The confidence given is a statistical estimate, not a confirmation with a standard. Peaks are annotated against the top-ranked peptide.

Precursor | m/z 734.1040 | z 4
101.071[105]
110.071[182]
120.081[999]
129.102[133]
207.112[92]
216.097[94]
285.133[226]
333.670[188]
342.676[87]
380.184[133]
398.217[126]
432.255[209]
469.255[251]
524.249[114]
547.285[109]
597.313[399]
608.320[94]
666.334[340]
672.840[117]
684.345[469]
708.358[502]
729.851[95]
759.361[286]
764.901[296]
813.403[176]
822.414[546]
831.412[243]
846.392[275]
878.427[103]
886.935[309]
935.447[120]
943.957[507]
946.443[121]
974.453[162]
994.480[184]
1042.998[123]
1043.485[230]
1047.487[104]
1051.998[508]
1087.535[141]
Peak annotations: {"432.255": "y(3)", "547.285": "y(4)", "759.361": "y(6)", "380.184": "y(6)++", "846.392": "y(7)", "974.453": "y(8)", "1087.535": "y(9)", "608.320": "y(10)++", "672.840": "y(11)++", "708.358": "y(12)++", "764.901": "y(13)++", "822.414": "y(14)++", "886.935": "y(15)++", "943.957": "y(16)++", "994.480": "y(17)++", "1051.998": "y(18)++", "285.133": "b(2)", "398.217": "b(3)", "469.255": "b(4)", "597.313": "b(5)", "684.345": "b(6)", "342.676": "b(6)++", "831.412": "b(7)", "946.443": "b(8)", "1047.487": "b(9)", "524.249": "b(9)++", "129.102": "y(1)-H2O", "878.427": "y(15)-NH3++", "935.447": "y(16)-NH3++", "1042.998": "y(18)-H2O++", "1043.485": "y(18)-NH3++", "666.334": "b(6)-H2O", "333.670": "b(6)-H2O++", "813.403": "b(7)-H2O", "729.851": "precursor-NH3++++", "216.097": "int. QS", "101.071": "immonium Q", "110.071": "immonium H", "120.081": "immonium F"}
Putative peptide: HFLAQSFN(deam)TNEDIAEKLQSPDDERK [firm]
PTMs: deamidation on N8
Molecular formula: C126H193N35O46
Calculated monoisotopic mass: 2932.3839 Da
Precursor mass error: +1.0 ppm
Matched intensity: 99%
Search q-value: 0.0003
Residues the ladder does not order: H1-F2, P20-D21, E23-K25

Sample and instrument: The sample: material: tempeh; extract: SDS lysate, S-Trap tryptic peptides. The digest was prepared with trypsin. Tandem mass spectra were obtained on Orbitrap Exploris 480 by means of HCD fragmentation.